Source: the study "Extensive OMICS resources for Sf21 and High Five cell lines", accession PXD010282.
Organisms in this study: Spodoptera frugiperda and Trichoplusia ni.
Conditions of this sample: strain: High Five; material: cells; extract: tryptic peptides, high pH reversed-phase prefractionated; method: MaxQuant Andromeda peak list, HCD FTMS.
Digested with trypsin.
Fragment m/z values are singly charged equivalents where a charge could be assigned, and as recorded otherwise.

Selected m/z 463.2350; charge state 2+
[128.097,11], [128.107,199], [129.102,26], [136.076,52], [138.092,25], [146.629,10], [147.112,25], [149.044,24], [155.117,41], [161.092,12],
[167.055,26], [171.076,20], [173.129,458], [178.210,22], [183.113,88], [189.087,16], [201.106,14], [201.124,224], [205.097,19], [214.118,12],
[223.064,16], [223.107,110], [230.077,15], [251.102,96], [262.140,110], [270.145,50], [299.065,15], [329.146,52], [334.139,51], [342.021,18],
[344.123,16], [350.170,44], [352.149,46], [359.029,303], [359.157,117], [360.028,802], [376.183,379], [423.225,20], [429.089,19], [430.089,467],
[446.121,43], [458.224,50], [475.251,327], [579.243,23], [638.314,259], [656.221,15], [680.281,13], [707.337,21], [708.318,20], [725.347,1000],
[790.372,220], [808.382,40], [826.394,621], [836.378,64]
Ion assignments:
* 147.112 = y1
* 262.140 = y2
* 376.183 = y3
* 475.251 = y4
* 638.314 = y5
* 725.347 = y6
* 826.394 = y7
* 201.124 = b2
* 129.102 = y1-H2O
* 359.157 = y3-NH3
* 458.224 = y4-NH3
* 707.337 = y6-H2O
* 708.318 = y6-NH3
* 808.382 = y7-H2O
* 183.113 = b2-H2O
* 270.145 = b3-H2O
* 173.129 = a2
* 161.092 = internal TS-CO
* 171.076 = internal TS-H2O
* 189.087 = internal TS
* 214.118 = internal VN
* 223.107 = internal SY-CO
* 230.077 = internal ND
* 251.102 = internal SY
* 329.146 = internal VND
* 334.139 = internal TSY-H2O
* 350.170 = internal SYV
* 352.149 = internal TSY
* 136.076 = imm Y
Proposed sequence: VTSYVNDK (confidence 0.99)
PTMs: none
Monoisotopic mass: 924.4553 Da
Mass error: +0.2 ppm
Explained intensity: 64%
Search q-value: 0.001
Protein: DNA replication licensing factor MCM3 (LOC113493407, A0A7E5VFW3)
Neutral mass: 924.455 Da
Order not fixed by the main ion series: none